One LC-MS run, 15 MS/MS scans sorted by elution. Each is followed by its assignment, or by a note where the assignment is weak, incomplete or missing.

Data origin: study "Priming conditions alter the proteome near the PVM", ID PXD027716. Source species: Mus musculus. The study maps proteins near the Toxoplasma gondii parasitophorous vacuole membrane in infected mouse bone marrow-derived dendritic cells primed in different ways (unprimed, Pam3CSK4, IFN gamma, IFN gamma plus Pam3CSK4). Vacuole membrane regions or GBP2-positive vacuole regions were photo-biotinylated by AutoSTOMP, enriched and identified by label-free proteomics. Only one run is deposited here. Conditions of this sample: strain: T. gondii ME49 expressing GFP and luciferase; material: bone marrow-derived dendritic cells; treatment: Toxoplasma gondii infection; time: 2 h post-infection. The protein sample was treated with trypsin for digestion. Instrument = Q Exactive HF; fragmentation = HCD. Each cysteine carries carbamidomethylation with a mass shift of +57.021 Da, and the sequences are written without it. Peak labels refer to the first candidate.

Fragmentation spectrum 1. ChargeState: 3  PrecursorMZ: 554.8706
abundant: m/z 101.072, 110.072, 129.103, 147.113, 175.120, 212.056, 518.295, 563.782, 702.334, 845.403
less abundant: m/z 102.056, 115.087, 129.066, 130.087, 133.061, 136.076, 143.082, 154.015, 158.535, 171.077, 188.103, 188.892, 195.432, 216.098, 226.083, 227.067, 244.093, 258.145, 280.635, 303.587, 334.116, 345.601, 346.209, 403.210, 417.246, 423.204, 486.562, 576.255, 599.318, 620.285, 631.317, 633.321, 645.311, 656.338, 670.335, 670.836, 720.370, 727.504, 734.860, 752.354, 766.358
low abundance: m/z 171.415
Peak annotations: no assignments
Sequences that fit: not identified

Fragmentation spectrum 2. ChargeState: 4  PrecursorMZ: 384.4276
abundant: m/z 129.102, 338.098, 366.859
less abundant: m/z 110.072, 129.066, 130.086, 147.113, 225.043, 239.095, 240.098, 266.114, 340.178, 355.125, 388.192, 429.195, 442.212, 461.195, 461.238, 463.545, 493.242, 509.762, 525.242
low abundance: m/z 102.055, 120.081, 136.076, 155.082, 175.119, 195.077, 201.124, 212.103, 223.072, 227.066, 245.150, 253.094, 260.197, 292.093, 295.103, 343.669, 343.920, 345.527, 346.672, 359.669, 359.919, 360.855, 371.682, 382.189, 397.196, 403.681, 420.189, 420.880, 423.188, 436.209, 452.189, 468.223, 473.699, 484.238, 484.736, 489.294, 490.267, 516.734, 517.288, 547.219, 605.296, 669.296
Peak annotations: 147.113 is y1; 260.197 is y2; 669.296 is y5; 403.681 is y6(2+); 461.195 is y7(2+); 525.242 is y8(2+); 388.192 is y9(3+); 129.102 is y1-18; 130.086 is y1-17; 490.267 is y4-64; 605.296 is y5-64; 371.682 is y6-64(2+); 429.195 is y7-64(2+); 452.189 is y7-18(2+); 493.242 is y8-64(2+); 240.098 is b2-18; 355.125 is b3-18; 102.055 is a1; 110.072 is imm. H
Sequences that fit:
* EQDIKDHDM[Oxidation]M[Oxidation]LK, 99%
Mass error: +0.6 ppm | Stretches of unproven order: E1-D3, D8-M10

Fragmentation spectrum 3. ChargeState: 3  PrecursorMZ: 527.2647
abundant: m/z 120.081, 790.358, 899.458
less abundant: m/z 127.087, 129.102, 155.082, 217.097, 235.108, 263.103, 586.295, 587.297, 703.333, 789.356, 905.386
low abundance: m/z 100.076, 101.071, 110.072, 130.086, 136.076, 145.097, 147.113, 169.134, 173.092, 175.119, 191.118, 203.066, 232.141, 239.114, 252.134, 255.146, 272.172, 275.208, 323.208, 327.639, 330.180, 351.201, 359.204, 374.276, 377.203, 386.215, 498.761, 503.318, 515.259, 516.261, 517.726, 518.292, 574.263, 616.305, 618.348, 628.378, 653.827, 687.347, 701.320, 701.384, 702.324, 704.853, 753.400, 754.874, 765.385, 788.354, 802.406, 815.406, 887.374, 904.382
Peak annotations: 147.113 is y1; 275.208 is y2; 374.276 is y3; 503.318 is y4; 618.348 is y5; 765.385 is y6; 653.827 is y10(2+); 754.874 is y12(2+); 173.092 is b2; 574.263 is b5; 687.347 is b6; 815.406 is b7; 129.102 is y1-18; 130.086 is y1-17; 701.384 is y6-64; 155.082 is b2-18; 145.097 is a2; 101.071 is imm. Q; 110.072 is imm. H; 136.076 is imm. Y
Sequences that fit:
* ATTHYLQM[Oxidation]DEVKK, 90%
Mass error: +0.7 ppm | Organism: Mus musculus | Stretches of unproven order: H4-Y5
Further peaks fit a co-eluting peptide: FDSDAENPR (2+), giving 175.119 is y1; 263.103 is b2; 272.172 is y2; 386.215 is y3; 515.259 is y4; 586.295 is y5; 701.320 is y6; 788.354 is y7

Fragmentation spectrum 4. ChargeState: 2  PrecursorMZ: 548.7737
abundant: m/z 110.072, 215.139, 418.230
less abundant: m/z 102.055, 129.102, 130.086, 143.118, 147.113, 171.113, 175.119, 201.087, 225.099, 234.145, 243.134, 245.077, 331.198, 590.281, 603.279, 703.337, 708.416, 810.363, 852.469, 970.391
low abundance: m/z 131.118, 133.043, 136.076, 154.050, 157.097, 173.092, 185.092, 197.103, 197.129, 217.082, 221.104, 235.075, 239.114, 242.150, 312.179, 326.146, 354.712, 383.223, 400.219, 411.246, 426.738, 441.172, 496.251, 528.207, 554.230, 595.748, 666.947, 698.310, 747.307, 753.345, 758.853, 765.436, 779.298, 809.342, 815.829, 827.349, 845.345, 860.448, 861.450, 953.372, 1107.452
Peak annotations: no assignments
Sequences that fit: unassigned
Part of the spectrum fits: LEAVSHTSDM[Oxidation]HCGYGDSPSK (4+), giving 147.113 is y1; 234.145 is y2; 243.134 is b2; 331.198 is y3; 418.230 is y4; 590.281 is y6; 753.345 is y7; 810.363 is y8; 970.391 is y9; 1107.452 is y10

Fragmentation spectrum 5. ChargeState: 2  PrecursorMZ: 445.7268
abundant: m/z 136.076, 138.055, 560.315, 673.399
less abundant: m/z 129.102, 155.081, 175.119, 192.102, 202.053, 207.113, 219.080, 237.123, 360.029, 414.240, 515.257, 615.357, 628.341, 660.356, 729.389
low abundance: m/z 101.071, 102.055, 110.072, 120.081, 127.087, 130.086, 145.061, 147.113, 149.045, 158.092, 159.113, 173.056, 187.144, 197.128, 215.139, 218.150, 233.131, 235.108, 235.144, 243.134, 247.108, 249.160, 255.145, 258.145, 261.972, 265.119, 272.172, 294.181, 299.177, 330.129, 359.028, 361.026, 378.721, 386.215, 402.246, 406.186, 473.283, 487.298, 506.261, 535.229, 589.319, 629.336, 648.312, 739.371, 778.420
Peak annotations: no assignments
Sequences that fit: no reliable match

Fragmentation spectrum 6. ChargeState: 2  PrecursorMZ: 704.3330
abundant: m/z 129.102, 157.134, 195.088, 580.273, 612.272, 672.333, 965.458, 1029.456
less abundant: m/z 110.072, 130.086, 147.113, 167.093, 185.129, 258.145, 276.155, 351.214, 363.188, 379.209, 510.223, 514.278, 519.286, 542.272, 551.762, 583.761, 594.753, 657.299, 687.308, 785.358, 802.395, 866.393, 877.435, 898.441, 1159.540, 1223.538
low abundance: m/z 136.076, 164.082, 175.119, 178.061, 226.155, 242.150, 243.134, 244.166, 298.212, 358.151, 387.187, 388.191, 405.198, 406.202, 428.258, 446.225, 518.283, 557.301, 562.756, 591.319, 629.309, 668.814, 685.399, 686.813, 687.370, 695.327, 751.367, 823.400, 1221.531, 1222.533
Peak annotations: 147.113 is y1; 276.155 is y2; 363.188 is y3; 510.223 is y4; 751.367 is y6; 866.393 is y7; 1029.456 is y8; 583.761 is y9(2+); 1223.538 is y10; 612.272 is y10(2+); 668.814 is y11(2+); 185.129 is b2; 242.150 is b3; 379.209 is b4; 542.272 is b5; 657.299 is b6; 785.358 is b7; 898.441 is b8; 129.102 is y1-18; 130.086 is y1-17; 258.145 is y2-18; 446.225 is y4-64; 687.370 is y6-64; 802.395 is y7-64; 965.458 is y8-64; 551.762 is y9-64(2+); 1159.540 is y10-64; 580.273 is y10-64(2+); 157.134 is a2; 351.214 is a4; 514.278 is a5; 629.309 is a6; 672.333 is precursor-64(2+); 695.327 is precursor-18(2+); 167.093 is GH-28 internal; 195.088 is GH internal; 358.151 is GHY internal; 110.072 is imm. H; 136.076 is imm. Y
Sequences that fit:
* AIGHYDQLM[Oxidation]SEK, 99%
Mass error: +1.0 ppm | Organism: Mus musculus | Stretches of unproven order: none

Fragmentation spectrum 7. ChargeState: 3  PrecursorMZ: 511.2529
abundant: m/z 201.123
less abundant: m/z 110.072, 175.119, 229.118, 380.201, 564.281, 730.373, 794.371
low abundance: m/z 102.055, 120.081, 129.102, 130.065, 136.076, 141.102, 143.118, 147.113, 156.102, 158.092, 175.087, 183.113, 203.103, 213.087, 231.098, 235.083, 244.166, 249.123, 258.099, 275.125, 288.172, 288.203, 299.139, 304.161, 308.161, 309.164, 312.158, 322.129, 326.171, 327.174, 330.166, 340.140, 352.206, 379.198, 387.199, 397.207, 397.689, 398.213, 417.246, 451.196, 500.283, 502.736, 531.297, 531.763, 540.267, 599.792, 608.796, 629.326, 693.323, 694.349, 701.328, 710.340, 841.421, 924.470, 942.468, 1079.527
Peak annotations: no assignments
Sequences that fit: no peptide assigned
Part of the spectrum fits: DITEIM[Oxidation]ER (2+), giving 175.119 is y1; 229.118 is b2; 304.161 is y2; 330.166 is b3; 451.196 is y3; 564.281 is y4; 693.323 is y5; 794.371 is y6

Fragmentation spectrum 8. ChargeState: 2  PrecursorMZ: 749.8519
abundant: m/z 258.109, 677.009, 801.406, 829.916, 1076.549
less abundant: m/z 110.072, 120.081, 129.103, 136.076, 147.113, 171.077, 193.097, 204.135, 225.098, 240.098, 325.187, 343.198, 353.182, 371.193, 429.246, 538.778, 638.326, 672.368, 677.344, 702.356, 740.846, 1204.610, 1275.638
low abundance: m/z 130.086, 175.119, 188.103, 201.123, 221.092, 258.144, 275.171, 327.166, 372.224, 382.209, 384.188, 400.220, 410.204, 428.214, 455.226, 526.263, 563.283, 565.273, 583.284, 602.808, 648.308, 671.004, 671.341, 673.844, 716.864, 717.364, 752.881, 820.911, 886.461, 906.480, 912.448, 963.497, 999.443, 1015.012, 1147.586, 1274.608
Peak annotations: 147.113 is y1; 275.171 is y2; 999.443 is y8; 1274.608 is y10; 225.098 is b2; 129.103 is y1-18; 130.086 is y1-17; 258.144 is y2-17; 740.846 is precursor-18(2+); 110.072 is imm. H; 120.081 is imm. F
Sequences that fit:
* HSFKDEGEFFQK, 90%
Mass error: +0.3 ppm | Organism: Mus musculus | Stretches of unproven order: H1-S2, F3-K4, D5-F10

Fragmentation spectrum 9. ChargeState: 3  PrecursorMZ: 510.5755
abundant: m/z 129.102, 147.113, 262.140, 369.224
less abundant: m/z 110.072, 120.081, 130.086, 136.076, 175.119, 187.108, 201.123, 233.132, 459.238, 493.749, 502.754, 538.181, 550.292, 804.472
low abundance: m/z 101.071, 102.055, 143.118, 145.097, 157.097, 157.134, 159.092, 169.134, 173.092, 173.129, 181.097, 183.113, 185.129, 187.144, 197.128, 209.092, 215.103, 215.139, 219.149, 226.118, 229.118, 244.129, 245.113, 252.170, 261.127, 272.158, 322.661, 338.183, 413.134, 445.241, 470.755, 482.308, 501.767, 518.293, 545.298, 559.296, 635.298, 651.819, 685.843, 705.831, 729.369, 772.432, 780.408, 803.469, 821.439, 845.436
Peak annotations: no assignments
Sequences that fit: unidentified

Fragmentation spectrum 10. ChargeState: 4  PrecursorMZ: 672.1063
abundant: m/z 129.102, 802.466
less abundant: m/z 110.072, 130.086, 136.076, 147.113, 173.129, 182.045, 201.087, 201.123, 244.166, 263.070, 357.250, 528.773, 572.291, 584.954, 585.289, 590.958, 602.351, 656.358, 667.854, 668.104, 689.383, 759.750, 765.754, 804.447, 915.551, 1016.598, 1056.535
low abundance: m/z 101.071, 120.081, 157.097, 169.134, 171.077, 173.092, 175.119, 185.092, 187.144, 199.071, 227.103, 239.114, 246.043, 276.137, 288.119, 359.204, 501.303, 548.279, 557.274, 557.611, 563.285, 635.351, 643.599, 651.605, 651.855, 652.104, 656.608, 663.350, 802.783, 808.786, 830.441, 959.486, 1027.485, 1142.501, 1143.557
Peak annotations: 147.113 is y1; 357.250 is y3; 501.303 is y5; 602.351 is y6; 689.383 is y7; 802.466 is y8; 915.551 is y9; 1016.598 is y10; 765.754 is y21(3+); 263.070 is b2; 557.274 is b14(3+); 590.958 is b15(3+); 129.102 is y1-18; 130.086 is y1-17; 199.071 is b2-64; 667.854 is precursor-17(4+); 110.072 is imm. H; 557.611 is b14(3+) isotope; 668.104 is precursor-17(4+) isotope
Sequences that fit:
* DM[Oxidation]KPVETHNLHTLHTILSTGSPLK, 90%
Mass error: +0.2 ppm | Organism: Mus musculus | Stretches of unproven order: D1-M2, P4-H14, G20-S21, P22-L23

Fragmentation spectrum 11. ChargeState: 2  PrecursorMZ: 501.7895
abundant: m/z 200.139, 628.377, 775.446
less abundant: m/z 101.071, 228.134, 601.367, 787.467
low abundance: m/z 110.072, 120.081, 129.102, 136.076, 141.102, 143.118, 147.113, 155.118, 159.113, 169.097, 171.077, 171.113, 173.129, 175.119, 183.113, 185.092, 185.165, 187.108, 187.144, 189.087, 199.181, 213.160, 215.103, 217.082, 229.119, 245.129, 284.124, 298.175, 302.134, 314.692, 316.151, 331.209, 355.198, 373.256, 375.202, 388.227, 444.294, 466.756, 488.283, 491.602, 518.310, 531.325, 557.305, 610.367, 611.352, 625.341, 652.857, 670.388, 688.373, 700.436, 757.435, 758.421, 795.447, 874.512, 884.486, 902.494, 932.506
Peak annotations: no assignments
Sequences that fit: not identified
Part of the spectrum fits: TDVLTPAGTTIHGLHALER (4+), giving 175.119 is y1; 217.082 is b2; 316.151 is b3; 488.283 is y4; 625.341 is y5; 795.447 is y7; 932.506 is y8

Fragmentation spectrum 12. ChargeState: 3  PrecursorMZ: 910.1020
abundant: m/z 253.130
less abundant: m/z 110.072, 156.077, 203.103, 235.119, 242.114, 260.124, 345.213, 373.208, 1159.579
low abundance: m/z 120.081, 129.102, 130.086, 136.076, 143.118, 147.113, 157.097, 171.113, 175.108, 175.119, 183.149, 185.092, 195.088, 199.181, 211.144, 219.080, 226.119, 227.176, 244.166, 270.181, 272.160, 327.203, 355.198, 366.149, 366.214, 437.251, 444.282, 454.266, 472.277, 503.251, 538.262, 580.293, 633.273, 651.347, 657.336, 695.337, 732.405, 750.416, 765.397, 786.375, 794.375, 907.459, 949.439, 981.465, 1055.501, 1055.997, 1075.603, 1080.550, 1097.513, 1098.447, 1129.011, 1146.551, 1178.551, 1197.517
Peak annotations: no assignments
Sequences that fit: no confident match

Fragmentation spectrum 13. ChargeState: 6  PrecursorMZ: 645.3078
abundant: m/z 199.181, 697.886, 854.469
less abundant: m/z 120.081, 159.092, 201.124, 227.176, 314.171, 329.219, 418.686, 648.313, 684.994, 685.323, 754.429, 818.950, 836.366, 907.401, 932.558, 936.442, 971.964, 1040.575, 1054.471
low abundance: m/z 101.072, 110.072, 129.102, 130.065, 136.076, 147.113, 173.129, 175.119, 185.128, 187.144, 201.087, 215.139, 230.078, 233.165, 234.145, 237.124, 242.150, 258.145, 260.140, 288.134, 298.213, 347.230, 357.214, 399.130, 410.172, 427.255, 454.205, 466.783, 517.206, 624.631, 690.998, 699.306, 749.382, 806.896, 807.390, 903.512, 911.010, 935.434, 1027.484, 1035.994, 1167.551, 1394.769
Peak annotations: 175.119 is y1; 699.306 is y5; 935.434 is y7; 749.382 is y12(2+); 806.896 is y13(2+); 936.442 is y15(2+); 624.631 is y15(3+); 971.964 is y16(2+); 648.313 is y16(3+); 1035.994 is y17(2+); 690.998 is y17(3+); 836.366 is b8; 418.686 is b8(2+); 907.401 is b9; 454.205 is b9(2+); 1054.471 is b10; 1167.551 is b11; 1027.484 is y17-17(2+); 410.172 is b8-17(2+); 517.206 is TWND internal; 101.072 is imm. Q; 110.072 is imm. H; 120.081 is imm. F; 159.092 is imm. W
Sequences that fit:
* AQAHAENNAFITWNDIQACVDHVNLVVHEEHER, 90%
Mass error: +1.3 ppm | Organism: Mus musculus | Stretches of unproven order: A1-N8, T12-I16, C19-V20, H22-V26, V27-H28, E29-E32
Further peaks fit a co-eluting peptide: LLAELPASVHALTGVDLSK (3+), giving 147.113 is y1; 227.176 is b2; 234.145 is y2; 298.213 is b3; 347.230 is y3; 427.255 is b4; 903.512 is y9; 1040.575 is y10; 1394.769 is y14

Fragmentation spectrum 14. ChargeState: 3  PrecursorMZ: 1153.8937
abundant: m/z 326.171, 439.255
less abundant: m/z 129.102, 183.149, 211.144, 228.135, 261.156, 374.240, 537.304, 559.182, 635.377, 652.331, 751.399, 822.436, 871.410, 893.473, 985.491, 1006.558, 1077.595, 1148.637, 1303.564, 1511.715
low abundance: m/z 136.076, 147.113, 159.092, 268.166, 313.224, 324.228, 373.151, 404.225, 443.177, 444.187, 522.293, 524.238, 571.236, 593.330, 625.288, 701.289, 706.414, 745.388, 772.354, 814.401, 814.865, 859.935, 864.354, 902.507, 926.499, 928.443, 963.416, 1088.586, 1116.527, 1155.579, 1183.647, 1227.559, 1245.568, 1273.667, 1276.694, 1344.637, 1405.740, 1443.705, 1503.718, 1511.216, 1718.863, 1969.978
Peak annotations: no assignments
Sequences that fit: no peptide assigned
Part of the spectrum fits: WGEAGAEYVVESTGVFTTM[Oxidation]EK (2+), giving 147.113 is y1; 373.151 is b3; 444.187 is b4; 524.238 is y4; 625.288 is y5; 701.289 is b7; 772.354 is y6; 864.354 is b8; 928.443 is y8; 963.416 is b9; 1116.527 is y10; 1245.568 is y11; 1344.637 is y12; 1443.705 is y13

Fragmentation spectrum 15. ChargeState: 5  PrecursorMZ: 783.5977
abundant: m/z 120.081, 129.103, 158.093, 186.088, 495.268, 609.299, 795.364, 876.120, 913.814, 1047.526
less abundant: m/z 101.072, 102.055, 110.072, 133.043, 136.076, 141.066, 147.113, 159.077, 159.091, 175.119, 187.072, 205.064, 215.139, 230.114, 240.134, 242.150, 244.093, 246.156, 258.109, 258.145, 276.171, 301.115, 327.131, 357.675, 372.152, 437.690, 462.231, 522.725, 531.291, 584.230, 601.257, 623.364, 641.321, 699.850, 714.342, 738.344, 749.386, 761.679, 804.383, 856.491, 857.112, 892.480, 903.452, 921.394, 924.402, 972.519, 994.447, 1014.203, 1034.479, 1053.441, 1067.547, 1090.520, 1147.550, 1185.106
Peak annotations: 147.113 is y1; 495.268 is y5; 623.364 is y6; 699.850 is y12(2+); 749.386 is y13(2+); 1047.526 is y18(2+); 1185.106 is y20(2+); 857.112 is y22(3+); 876.120 is y23(3+); 913.814 is y24(3+); 1014.203 is y27(3+); 1067.547 is y28(3+); 186.088 is b2; 301.115 is b3; 372.152 is b4; 601.257 is b7; 714.342 is b8; 129.103 is y1-18; 584.230 is b7-17; 158.093 is a2; 141.066 is AS-18 internal; 159.077 is AS internal; 187.072 is AD internal; 215.139 is TL internal; 230.114 is ASA internal; 240.134 is LGS-18 internal; 258.109 is EQ internal; 258.145 is LGS internal; 276.171 is FK internal; 101.072 is imm. Q; 102.055 is imm. E; 110.072 is imm. H; 120.081 is imm. F; 133.043 is imm. C(cam); 136.076 is imm. Y
Sequences that fit:
* NADASAALCSTLLGSIFKPLEQEVAQEFYHKPGGHK, 90%
Mass error: +1.3 ppm | Organism: Mus musculus | Stretches of unproven order: N1-A2, S5-A7, S10-L12, S15-I16, F17-K18, P19-E23, A25-H30, P32-H35
Further peaks fit a co-eluting peptide: AFVHWYVGEGM[Oxidation]EEGEFSEAR (3+), giving 175.119 is y1; 246.156 is y2; 462.231 is y4; 609.299 is y5; 641.321 is b5; 738.344 is y6; 795.364 is y7; 804.383 is b6; 903.452 is b7; 924.402 is y8